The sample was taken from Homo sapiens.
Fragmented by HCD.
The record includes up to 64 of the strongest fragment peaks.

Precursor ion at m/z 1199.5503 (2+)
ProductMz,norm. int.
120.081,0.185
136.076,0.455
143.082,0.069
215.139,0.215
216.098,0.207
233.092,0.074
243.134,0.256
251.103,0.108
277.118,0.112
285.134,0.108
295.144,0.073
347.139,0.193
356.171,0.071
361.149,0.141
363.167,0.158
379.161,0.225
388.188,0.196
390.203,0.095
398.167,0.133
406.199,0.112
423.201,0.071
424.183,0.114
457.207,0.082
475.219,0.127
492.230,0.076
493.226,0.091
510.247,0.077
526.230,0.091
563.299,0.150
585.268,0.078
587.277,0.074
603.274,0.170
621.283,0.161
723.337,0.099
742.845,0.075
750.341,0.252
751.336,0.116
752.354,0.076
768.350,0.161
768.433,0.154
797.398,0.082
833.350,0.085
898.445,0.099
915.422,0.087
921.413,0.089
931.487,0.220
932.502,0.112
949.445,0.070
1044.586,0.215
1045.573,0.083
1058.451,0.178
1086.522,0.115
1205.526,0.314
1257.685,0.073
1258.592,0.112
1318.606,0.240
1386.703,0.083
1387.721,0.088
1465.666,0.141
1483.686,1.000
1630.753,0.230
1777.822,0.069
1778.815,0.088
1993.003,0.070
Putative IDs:
- EIYSQFFPQGDSTTYAHFLF - 0.90
Molecular formula: C115H152N24O33 | Precursor mass error: -3.9 ppm | Bonds covered: 11 of 19 | Protein: Kv channel-interacting protein 4 (KCNIP4, Q6PIL6) | Taxon: Homo sapiens | Measured neutral mass: 2397.086 Da
Peak labels:
120.081 immonium F
136.076 immonium Y
215.139 a2
216.098 int(SQ)
233.092 int(YS-H2O)
243.134 b2
251.103 int(YS)
285.134 int(HF)
295.144 int(FF)
356.171 int(AHF)
361.149 int(YSQ-H2O)
363.167 int(SQF)
379.161 int(YSQ)
388.188 b3-H2O
398.167 int(PQGD)
406.199 b3
423.201 int(QFF)
475.219 b4-H2O
493.226 b4
526.230 int(YSQF)
563.299 y4
603.274 b5-H2O
621.283 b5
750.341 b6-H2O
751.336 b6-NH3
768.350 b6
797.398 y6
898.445 y7
915.422 b7
1086.522 y9
1258.592 y11
1465.666 y13-H2O
1483.686 y13
1630.753 y14
1777.822 y15
1778.815 y15 iso1